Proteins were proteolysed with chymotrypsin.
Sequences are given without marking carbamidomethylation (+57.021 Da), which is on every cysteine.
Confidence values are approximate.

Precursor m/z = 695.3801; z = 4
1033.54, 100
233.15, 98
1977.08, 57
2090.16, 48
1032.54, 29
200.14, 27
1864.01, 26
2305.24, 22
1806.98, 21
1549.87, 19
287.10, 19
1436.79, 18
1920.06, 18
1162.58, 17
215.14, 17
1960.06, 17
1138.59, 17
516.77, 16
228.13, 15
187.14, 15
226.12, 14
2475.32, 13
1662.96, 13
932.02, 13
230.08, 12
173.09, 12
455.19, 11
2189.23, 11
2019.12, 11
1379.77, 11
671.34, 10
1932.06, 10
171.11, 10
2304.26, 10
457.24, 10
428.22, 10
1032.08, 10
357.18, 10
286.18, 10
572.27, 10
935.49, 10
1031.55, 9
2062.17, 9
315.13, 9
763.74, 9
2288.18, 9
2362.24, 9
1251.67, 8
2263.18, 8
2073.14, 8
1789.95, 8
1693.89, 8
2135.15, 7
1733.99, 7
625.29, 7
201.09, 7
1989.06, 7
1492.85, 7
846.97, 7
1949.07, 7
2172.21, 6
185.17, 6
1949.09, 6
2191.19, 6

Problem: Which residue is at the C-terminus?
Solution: Leucine or isoleucine, i.e. L/I.

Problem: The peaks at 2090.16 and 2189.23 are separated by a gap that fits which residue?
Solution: The gap equals 99.07 and corresponds to valine (V), which has a residue mass of 99.07.

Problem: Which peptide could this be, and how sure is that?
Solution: IGPQNDQEKKIGKIIAENLVDNGATL
Chance of being right: 0.99

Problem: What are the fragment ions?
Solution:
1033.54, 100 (n/a)
233.15, 98 (y(2))
1977.08, 57 (b(18))
2090.16, 48 (b(19))
1032.54, 29 (n/a)
200.14, 27 (NL-CO internal)
1864.01, 26 (n/a)
2305.24, 22 (n/a)
1806.98, 21 (n/a)
1549.87, 19 (b(14))
287.10, 19 (DNG internal)
1436.79, 18 (b(13))
1920.06, 18 (n/a)
1162.58, 17 (n/a)
215.14, 17 (y(2)-H2O)
1960.06, 17 (b(18)-NH3)
1138.59, 17 (b(10))
516.77, 16 (n/a)
228.13, 15 (NL internal)
187.14, 15 (n/a)
226.12, 14 (PQ internal)
2475.32, 13 (b(23))
1662.96, 13 (b(15))
932.02, 13 (b(17)^2+)
230.08, 12 (ND internal)
173.09, 12 (AT internal)
455.19, 11 (PQND internal)
2189.23, 11 (b(20))
2019.12, 11 (n/a)
1379.77, 11 (n/a)
671.34, 10 (y(7)-H2O)
1932.06, 10 (n/a)
171.11, 10 (b(2))
2304.26, 10 (b(21))
457.24, 10 (y(5)-H2O)
428.22, 10 (IAEN internal)
1032.08, 10 (n/a)
357.18, 10 (ENL internal)
286.18, 10 (y(3)-H2O)
572.27, 10 (y(6)-H2O)
935.49, 10 (n/a)
1031.55, 9 (n/a)
2062.17, 9 (a(19))
315.13, 9 (AEN internal)
763.74, 9 (n/a)
2288.18, 9 (n/a)
2362.24, 9 (n/a)
1251.67, 8 (b(11))
2263.18, 8 (n/a)
2073.14, 8 (b(19)-NH3)
1789.95, 8 (n/a)
1693.89, 8 (n/a)
2135.15, 7 (n/a)
1733.99, 7 (b(16))
625.29, 7 (b(6))
201.09, 7 (AE internal)
1989.06, 7 (n/a)
1492.85, 7 (n/a)
846.97, 7 (n/a)
1949.07, 7 (n/a)
2172.21, 6 (b(20)-NH3)
185.17, 6 (n/a)
1949.09, 6 (a(18))
2191.19, 6 (n/a)

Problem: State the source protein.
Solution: Acetyl-CoA hydrolase (acer-1, Q18599), residues 221 to 246.